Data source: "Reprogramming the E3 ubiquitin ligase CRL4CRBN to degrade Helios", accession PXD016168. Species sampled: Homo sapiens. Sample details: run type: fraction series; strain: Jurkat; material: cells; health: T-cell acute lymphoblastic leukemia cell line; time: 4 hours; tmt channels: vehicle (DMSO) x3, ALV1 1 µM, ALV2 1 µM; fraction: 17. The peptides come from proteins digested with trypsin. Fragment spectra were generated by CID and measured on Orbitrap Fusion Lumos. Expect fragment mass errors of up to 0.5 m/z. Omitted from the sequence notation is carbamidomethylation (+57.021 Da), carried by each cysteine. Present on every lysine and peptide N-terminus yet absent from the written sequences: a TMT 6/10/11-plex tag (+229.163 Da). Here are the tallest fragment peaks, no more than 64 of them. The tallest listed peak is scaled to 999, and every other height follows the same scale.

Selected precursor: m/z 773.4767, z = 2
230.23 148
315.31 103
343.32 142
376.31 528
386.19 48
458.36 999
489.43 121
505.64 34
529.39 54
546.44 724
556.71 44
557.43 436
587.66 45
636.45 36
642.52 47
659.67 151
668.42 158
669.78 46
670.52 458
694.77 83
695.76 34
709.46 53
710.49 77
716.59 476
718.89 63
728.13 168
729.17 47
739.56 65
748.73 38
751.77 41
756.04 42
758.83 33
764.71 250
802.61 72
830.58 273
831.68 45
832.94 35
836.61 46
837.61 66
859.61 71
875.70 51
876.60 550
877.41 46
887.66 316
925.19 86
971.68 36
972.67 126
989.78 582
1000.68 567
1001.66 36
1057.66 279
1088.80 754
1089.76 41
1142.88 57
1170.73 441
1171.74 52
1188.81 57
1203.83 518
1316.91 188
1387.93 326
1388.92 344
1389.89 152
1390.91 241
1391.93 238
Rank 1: IDVLCGIGIK
Probability correct: 99%
Matched intensity: 73%
Bond coverage: 9 of 9
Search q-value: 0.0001
Taxon: Homo sapiens
Observed mass: 1544.939 Da
Order not fixed by the main ion series: none
Annotation: {"315.31": "a1", "343.32": "b1", "376.31": "y1", "458.36": "b2", "489.43": "y2", "546.44": "y3", "557.43": "b3", "659.67": "y4", "670.52": "b4", "716.59": "y5", "764.71": "precursor-H2O^2", "802.61": "a5", "830.58": "b5", "831.68": "b5 iso1", "876.60": "y6", "877.41": "y6 iso1", "887.66": "b6", "971.68": "y7-H2O", "972.67": "y7-NH3 or a7", "989.78": "y7", "1000.68": "b7", "1001.66": "b7 iso1", "1057.66": "b8", "1088.80": "y8", "1089.76": "y8 iso1", "1170.73": "b9", "1171.74": "b9 iso1", "1203.83": "y9"}